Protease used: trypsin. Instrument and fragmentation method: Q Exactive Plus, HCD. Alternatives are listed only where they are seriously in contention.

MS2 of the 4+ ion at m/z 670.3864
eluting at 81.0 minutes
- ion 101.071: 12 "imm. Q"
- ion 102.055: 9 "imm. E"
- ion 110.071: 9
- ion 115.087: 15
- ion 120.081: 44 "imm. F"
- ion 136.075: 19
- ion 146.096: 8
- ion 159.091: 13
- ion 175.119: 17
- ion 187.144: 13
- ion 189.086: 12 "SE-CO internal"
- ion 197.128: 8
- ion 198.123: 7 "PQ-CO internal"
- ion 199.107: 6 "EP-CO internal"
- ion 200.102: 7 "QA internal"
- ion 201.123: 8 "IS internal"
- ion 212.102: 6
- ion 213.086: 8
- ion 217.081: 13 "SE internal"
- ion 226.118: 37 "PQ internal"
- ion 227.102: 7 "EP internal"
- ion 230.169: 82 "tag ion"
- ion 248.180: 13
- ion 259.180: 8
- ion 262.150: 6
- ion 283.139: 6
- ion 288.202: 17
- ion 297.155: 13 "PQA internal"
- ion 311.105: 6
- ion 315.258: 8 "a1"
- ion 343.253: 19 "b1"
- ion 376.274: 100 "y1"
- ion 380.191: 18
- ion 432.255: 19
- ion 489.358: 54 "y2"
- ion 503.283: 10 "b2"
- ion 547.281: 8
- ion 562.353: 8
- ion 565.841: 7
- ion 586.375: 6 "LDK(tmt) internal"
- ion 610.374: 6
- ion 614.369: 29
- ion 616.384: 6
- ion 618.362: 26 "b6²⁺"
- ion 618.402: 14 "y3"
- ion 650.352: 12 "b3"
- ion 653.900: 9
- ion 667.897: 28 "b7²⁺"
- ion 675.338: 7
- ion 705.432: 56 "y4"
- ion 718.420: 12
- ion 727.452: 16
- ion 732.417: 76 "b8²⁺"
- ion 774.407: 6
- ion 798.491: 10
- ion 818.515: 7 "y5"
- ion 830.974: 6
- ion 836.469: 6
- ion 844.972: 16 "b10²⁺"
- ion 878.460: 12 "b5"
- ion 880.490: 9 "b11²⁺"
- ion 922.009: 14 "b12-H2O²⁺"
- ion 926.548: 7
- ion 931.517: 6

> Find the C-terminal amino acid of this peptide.
Lysine (K)

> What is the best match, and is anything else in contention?
  (tmt)-LC(cam)FLDK(tmt)VEPQATISEIK(tmt) | almost certain, 99%

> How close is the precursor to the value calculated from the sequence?
The error is -6.3 ppm, given a calculated m/z of 670.3906.

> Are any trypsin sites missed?
Total missed: 1 (after K6).